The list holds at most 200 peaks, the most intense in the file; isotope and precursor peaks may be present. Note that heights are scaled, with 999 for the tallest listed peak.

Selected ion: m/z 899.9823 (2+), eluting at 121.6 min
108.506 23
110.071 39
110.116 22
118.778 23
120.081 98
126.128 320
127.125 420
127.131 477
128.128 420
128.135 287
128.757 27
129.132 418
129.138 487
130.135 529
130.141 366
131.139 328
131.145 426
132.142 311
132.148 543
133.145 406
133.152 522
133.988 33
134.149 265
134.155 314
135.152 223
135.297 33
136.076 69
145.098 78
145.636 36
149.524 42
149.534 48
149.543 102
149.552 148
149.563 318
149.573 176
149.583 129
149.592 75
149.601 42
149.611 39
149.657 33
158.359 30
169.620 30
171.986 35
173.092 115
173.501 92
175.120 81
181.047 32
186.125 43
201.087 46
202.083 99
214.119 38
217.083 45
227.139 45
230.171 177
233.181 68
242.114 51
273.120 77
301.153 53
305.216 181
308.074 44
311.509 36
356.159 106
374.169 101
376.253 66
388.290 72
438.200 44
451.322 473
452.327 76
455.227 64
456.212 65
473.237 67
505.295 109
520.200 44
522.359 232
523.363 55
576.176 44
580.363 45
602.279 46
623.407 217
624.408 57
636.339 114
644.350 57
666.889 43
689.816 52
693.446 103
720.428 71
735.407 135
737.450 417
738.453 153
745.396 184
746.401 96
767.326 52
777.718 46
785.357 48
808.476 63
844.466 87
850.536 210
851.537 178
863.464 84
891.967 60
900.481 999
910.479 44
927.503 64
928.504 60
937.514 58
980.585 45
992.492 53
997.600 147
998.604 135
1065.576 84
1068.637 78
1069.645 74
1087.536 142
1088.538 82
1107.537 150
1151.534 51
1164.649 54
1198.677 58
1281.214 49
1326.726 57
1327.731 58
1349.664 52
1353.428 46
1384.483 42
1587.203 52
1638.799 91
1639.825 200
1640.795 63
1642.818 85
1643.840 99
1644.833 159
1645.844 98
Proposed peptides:
#1 TASNVEEAFINTAK[TMTpro]: secure, 99%
Chemical formula: C72[13C]7H128N18[15N]2O27; Calculated monoisotopic mass: 1797.9433 Da; Error: +3.7 ppm; Protein's organism: Mus musculus; Observed mass: 1797.950 Da; Stretches of unproven order: T1-A2, S3-N4
Marked peaks: imm(F) at 120.081, reporter ion at 126.128, reporter ion at 127.125, reporter ion at 127.131, reporter ion at 128.128, reporter ion at 128.135, reporter ion at 129.132, reporter ion at 129.138, reporter ion at 130.135, reporter ion at 130.141, reporter ion at 131.139, reporter ion at 131.145, reporter ion at 132.142, reporter ion at 132.148, reporter ion at 133.145, reporter ion at 133.152, reporter ion at 134.149, reporter ion at 134.155, reporter ion at 135.152, a2 at 145.098, b2 at 173.092, b3-H2O at 242.114, int. ASN at 273.120, int. SNV at 301.153, tag ion at 305.216, b4-H2O at 356.159, b4 at 374.169, y1 at 451.322, y1 isotope at 452.327, b5-H2O at 455.227, b5-NH3 at 456.212, b5 at 473.237, y2 at 522.359, y2 isotope at 523.363, b6 at 602.279, y3 at 623.407, y3 isotope at 624.408, y4-NH3 at 720.428, y4 at 737.450, y4 isotope at 738.453, y5 at 850.536, y5 isotope at 851.537, y6-NH3 at 980.585, y6 at 997.600, y6 isotope at 998.604, y7 at 1068.637, y7 isotope at 1069.645, y9 at 1326.726, y9 isotope at 1327.731

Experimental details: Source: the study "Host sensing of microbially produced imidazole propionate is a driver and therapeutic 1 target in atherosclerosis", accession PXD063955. The sample comes from Mus musculus. Digest: trypsin. Acquisition: HCD on Orbitrap Fusion.